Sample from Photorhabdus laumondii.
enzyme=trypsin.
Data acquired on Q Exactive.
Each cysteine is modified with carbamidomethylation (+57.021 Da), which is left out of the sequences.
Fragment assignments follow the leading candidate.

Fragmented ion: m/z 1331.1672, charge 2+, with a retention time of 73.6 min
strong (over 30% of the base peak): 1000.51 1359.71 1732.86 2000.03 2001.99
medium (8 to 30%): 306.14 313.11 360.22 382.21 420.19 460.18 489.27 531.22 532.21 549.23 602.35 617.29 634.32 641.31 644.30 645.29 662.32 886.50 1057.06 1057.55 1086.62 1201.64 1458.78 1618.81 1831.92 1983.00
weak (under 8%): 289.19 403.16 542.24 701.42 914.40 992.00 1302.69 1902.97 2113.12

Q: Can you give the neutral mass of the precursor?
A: 2660.320 Da [(m/z − 1.00728) × 2].

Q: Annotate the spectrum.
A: y20 = 2000.03, y20 2+ = 1000.51, y14 = 1359.71, y17 = 1732.86, b5-H2O = 531.22, b5 = 549.23, b4-H2O = 460.18, y6 = 602.35, y11 = 1086.62, b6 = 662.32, y21 2+ 13C = 1057.55, y9 = 886.50, b6-NH3 = 645.29, b5-NH3 = 532.21, y15 = 1458.78, b6-H2O = 644.30, y16 = 1618.81, y4 = 360.22, y18 = 1831.92, y21 2+ = 1057.06, y5 = 489.27, int(PAVN) = 382.21, y12 = 1201.64, y20-NH3 = 1983.00, int(NSFA) = 420.19, a6 = 634.32, int(SFA) = 306.14, int(PAVNCV) = 641.31, b3-H2O = 313.11, y13 = 1302.69, y20-NH3 2+ = 992.00, y3 = 289.19, y21 = 2113.12, y7 = 701.42, int(PAVNC) = 542.24, y19 = 1902.97

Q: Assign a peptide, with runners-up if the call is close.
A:
1. ENSFALPAVNCVGTDSINAVLEAAAK - 0.99

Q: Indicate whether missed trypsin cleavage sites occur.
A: Missed sites: 0.

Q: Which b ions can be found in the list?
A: b5 and b6.

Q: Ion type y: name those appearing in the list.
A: y3, y4, y5, y6, y7, y9, y11, y12, y13, y14, y15, y16, y17, y18, y19, y20 and y21.